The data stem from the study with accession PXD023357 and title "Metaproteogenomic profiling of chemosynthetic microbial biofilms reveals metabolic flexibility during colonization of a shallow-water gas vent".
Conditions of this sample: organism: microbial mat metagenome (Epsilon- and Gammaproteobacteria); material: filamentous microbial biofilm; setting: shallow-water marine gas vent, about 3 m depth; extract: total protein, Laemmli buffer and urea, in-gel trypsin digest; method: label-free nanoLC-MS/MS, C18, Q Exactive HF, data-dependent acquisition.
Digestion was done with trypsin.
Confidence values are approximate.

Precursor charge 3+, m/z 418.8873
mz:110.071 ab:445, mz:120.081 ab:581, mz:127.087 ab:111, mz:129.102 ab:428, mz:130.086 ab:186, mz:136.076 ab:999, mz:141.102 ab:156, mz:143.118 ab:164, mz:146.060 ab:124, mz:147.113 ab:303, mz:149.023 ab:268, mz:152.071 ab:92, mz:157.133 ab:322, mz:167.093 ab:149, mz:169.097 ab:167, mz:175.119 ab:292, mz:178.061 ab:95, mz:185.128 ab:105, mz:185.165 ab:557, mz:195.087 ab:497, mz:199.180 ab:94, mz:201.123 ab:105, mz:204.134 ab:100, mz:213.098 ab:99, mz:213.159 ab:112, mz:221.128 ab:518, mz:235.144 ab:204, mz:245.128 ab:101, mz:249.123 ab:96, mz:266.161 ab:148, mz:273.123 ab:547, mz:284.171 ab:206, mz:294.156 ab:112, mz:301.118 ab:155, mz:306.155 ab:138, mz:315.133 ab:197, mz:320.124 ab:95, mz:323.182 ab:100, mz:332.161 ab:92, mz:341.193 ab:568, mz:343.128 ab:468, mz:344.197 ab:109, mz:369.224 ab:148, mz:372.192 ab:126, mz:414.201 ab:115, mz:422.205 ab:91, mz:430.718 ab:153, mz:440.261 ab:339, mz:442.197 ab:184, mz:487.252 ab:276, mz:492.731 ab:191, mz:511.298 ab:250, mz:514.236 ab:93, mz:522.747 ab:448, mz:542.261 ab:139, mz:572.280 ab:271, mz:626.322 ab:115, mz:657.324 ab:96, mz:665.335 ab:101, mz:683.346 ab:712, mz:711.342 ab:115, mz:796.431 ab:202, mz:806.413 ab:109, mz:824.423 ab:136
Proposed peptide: N(-17.03)VYVIGDAVGHK - 70%
Peaks accounted for:
mz:110.071 ab:445 [immonium H], mz:120.081 ab:581 [n/a], mz:127.087 ab:111 [n/a], mz:129.102 ab:428 [y_1-H2O], mz:130.086 ab:186 [y_1-NH3], mz:136.076 ab:999 [immonium Y], mz:141.102 ab:156 [n/a], mz:143.118 ab:164 [n/a], mz:146.060 ab:124 [n/a], mz:147.113 ab:303 [y_1], mz:149.023 ab:268 [n/a], mz:152.071 ab:92 [n/a], mz:157.133 ab:322 [n/a], mz:167.093 ab:149 [n/a], mz:169.097 ab:167 [a_2], mz:175.119 ab:292 [n/a], mz:178.061 ab:95 [n/a], mz:185.128 ab:105 [n/a], mz:185.165 ab:557 [n/a], mz:195.087 ab:497 [n/a], mz:199.180 ab:94 [n/a], mz:201.123 ab:105 [n/a], mz:204.134 ab:100 [n/a], mz:213.098 ab:99 [n/a], mz:213.159 ab:112 [n/a], mz:221.128 ab:518 [n/a], mz:235.144 ab:204 [n/a], mz:245.128 ab:101 [n/a], mz:249.123 ab:96 [n/a], mz:266.161 ab:148 [y_2-H2O], mz:273.123 ab:547 [n/a], mz:284.171 ab:206 [y_2], mz:294.156 ab:112 [internal VGH], mz:301.118 ab:155 [n/a], mz:306.155 ab:138 [n/a], mz:315.133 ab:197 [n/a], mz:320.124 ab:95 [n/a], mz:323.182 ab:100 [y_3-H2O], mz:332.161 ab:92 [a_3], mz:341.193 ab:568 [y_3], mz:343.128 ab:468 [b_3-NH3], mz:344.197 ab:109 [n/a], mz:369.224 ab:148 [n/a], mz:372.192 ab:126 [n/a], mz:414.201 ab:115 [n/a], mz:422.205 ab:91 [n/a], mz:430.718 ab:153 [n/a], mz:440.261 ab:339 [y_4], mz:442.197 ab:184 [b_4-NH3], mz:487.252 ab:276 [n/a], mz:492.731 ab:191 [n/a], mz:511.298 ab:250 [y_5], mz:514.236 ab:93 [n/a], mz:522.747 ab:448 [n/a], mz:542.261 ab:139 [n/a], mz:572.280 ab:271 [n/a], mz:626.322 ab:115 [y_6], mz:657.324 ab:96 [n/a], mz:665.335 ab:101 [y_7-H2O], mz:683.346 ab:712 [y_7], mz:711.342 ab:115 [n/a], mz:796.431 ab:202 [y_8], mz:806.413 ab:109 [n/a], mz:824.423 ab:136 [n/a]